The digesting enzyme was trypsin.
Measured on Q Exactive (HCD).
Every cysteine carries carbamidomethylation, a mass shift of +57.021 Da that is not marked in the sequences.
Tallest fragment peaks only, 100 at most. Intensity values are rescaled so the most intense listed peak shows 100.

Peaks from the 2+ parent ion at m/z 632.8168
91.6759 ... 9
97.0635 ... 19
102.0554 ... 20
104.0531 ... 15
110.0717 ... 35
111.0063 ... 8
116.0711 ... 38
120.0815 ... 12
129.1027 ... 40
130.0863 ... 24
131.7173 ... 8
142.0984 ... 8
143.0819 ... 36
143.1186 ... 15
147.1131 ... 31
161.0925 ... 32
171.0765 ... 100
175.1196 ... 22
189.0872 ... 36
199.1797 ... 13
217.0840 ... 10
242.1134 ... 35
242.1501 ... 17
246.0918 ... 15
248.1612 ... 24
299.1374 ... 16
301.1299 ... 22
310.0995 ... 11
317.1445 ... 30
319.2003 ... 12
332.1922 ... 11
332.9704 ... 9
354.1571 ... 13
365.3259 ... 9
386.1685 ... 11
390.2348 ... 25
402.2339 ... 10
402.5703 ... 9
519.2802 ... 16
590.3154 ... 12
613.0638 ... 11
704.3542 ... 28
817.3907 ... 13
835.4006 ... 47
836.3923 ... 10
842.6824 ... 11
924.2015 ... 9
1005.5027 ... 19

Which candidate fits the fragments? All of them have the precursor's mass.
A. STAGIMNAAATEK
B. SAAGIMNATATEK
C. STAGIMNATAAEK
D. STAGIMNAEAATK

Select D (STAGIMNAEAATK).

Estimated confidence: confident
Peaks accounted for:
E immonium: 102.0554
M immonium: 104.0531
y1-18: 129.1027
y1-17: 130.0863
AA internal: 143.0819
y1: 147.1131
a2: 161.0925
b2-18: 171.0765
b2: 189.0872
b3-18: 242.1134
AGI internal: 242.1501
MN internal: 246.0918
y2: 248.1612
b4-18: 299.1374
b4: 317.1445
y3: 319.2003
NAEA internal: 386.1685
y4: 390.2348
y5: 519.2802
y6: 590.3154
y7: 704.3542
y8-18: 817.3907
y8: 835.4006
y10: 1005.5027